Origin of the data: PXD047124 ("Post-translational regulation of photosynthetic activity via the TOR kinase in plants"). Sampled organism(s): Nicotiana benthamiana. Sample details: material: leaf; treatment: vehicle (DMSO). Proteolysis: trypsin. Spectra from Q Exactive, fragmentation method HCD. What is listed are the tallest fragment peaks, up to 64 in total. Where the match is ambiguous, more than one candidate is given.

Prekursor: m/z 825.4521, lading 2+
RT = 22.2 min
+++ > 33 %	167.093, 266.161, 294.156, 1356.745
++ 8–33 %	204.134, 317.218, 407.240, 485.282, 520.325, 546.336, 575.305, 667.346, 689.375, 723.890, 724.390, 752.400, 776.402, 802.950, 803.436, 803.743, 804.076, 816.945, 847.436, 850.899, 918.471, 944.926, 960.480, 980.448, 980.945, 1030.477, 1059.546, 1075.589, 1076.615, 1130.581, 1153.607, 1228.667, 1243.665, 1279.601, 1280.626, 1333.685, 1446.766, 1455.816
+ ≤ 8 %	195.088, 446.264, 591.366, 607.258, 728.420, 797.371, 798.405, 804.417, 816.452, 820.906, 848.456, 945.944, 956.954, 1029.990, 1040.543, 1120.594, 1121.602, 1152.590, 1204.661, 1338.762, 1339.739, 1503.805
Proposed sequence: H(+57.02)VLLAVRNDEELGK
Match probability: 0.50
Lower-ranked matches: (+57.02)-HVLLAVRNDEELGK [0.40]
Peak annotations under the best match:
1356.745 → y12
266.161 → a2
167.093 → a1
294.156 → b2
1243.665 → y11
667.346 → b11++
1333.685 → b11
407.240 → b3
204.134 → y2
1130.581 → y10
1455.816 → y13
317.218 → y3
816.945 → parent-NH3++
1446.766 → b12
1075.589 → b9
752.400 → b13++
724.390 → b12++ isotope
723.890 → b12++
520.325 → b4
575.305 → y5
1059.546 → y9
960.480 → y8
1503.805 → b13
1339.739 → y12-NH3
446.264 → y4
816.452 → parent-H2O++
728.420 → y13++
591.366 → b5